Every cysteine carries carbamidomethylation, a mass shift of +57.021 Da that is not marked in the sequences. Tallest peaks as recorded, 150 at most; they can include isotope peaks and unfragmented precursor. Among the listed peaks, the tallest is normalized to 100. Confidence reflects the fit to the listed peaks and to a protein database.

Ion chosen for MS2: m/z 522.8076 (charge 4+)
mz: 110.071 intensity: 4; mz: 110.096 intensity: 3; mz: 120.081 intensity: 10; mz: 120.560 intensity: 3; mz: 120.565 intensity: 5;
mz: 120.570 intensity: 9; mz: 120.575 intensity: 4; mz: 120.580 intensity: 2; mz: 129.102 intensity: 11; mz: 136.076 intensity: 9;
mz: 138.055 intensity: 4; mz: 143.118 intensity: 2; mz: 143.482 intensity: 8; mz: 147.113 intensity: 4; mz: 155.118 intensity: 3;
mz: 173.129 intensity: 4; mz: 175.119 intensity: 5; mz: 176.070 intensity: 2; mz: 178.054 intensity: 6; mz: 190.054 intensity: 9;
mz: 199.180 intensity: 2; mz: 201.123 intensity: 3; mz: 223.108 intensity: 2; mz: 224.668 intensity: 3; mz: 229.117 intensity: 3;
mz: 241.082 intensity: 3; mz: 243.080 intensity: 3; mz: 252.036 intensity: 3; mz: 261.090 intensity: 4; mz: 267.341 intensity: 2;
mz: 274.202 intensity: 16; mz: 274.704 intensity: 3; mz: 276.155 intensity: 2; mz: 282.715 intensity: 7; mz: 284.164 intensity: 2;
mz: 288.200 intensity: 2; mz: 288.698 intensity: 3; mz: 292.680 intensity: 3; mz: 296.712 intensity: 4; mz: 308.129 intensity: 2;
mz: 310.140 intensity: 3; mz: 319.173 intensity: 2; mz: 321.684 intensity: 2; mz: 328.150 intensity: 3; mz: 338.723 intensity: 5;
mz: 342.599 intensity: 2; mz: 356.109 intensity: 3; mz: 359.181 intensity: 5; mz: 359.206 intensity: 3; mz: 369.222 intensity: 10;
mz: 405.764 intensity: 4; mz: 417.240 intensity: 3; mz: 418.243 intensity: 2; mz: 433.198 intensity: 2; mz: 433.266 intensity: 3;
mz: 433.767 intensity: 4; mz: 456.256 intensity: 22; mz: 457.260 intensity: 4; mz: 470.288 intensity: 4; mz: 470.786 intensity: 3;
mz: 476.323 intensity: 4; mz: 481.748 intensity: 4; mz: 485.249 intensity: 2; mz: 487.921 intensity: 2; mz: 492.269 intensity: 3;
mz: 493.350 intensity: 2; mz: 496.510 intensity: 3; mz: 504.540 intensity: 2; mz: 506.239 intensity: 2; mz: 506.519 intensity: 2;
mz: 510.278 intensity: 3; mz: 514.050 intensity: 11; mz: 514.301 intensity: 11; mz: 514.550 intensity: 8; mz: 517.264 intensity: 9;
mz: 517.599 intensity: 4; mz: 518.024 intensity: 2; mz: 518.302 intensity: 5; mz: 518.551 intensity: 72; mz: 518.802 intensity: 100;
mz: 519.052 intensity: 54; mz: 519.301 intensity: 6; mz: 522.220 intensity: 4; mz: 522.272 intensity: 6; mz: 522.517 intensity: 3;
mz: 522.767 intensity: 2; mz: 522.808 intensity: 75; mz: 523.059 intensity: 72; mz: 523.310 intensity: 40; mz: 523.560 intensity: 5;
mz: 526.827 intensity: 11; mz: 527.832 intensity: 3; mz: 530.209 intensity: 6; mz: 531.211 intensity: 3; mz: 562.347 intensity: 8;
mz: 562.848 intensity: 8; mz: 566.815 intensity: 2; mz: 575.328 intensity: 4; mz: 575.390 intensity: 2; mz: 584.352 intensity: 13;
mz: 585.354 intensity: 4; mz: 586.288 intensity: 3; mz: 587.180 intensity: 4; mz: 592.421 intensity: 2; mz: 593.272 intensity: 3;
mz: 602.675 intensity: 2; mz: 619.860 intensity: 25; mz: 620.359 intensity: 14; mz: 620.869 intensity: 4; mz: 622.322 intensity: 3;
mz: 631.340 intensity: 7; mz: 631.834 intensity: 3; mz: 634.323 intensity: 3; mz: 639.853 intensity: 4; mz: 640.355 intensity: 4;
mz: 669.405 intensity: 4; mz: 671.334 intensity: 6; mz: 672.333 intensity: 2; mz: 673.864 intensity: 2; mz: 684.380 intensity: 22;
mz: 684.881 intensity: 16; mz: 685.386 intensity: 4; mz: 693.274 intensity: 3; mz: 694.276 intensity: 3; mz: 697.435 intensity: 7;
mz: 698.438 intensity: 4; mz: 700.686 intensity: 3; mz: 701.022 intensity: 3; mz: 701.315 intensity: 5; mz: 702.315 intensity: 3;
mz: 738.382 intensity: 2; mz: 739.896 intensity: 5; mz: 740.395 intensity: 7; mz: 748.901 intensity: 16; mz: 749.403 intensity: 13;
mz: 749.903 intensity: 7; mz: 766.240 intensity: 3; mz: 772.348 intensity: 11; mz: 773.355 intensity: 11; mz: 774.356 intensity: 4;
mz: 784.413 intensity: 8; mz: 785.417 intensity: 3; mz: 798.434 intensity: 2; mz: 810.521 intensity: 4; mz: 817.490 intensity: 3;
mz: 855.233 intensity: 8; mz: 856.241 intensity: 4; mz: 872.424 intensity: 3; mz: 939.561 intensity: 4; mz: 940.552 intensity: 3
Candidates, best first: {"[Delta:H(2)C(2)]-KKPLVEEDALEILKSPPR": 0.35, "something unlisted": 0.65}
Neutral mass: 2087.201 Da
Annotation: 518.802 = p-NH3^4 13C | 522.808 = p^4 | 523.059 = p^4 13C | 518.551 = p-NH3^4 | 519.052 = p-NH3^4 13C2 | 523.310 = p^4 13C2 | 619.860 = y11^2 | 684.380 = y12^2 | 456.256 = y4 | 748.901 = y13^2 | 684.881 = y12^2 13C | 620.359 = y11^2 13C | 749.403 = y13^2 13C | 584.352 = y5 | 526.827 = y9^2 | 369.222 = y3 | 562.848 = y10^2 13C | 562.347 = y10^2 | 749.903 = y13^2 13C2 | 631.340 = b11-NH3^2 | 697.435 = y6 | 740.395 = y13-NH3^2 | 519.301 = p-NH3^4 13C3 | 518.302 = p-H2O^4 | 739.896 = y13-H2O^2 | 175.119 = y1 | 523.560 = p^4 13C3 | 470.288 = y8^2 | 639.853 = b11^2 | 939.561 = y8 | 476.323 = b4-NH3 | 296.712 = b5^2 | 575.328 = b10^2 | 640.355 = b11^2 13C | 698.438 = y6 13C | 457.260 = y4 13C | 810.521 = y7 | 405.764 = y7^2 | 685.386 = y12^2 13C2 | 585.354 = y5 13C | 201.123 = int VE-CO | 229.117 = int VE | 155.118 = b1 | 470.786 = y8^2 13C | 510.278 = b9-NH3^2 | 417.240 = b7-NH3^2 | 292.680 = y5^2 | 592.421 = b5 | 566.815 = b10-NH3^2 | 493.350 = b4 | 602.675 = y16^3 | 575.390 = b5-NH3 | 798.434 = y14^2 | 284.164 = y5-NH3^2 | 288.200 = b5-NH3^2

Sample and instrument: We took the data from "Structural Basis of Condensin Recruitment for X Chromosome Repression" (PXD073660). The sample was prepared from Caenorhabditis elegans. Recorded for this sample: treatment: BS3 cross-linking; dose: 0.5 mM BS3; extract: in-gel trypsin digest of cross-linked bands. The proteins had been digested by trypsin. The mass spectrometer was Orbitrap Ascend.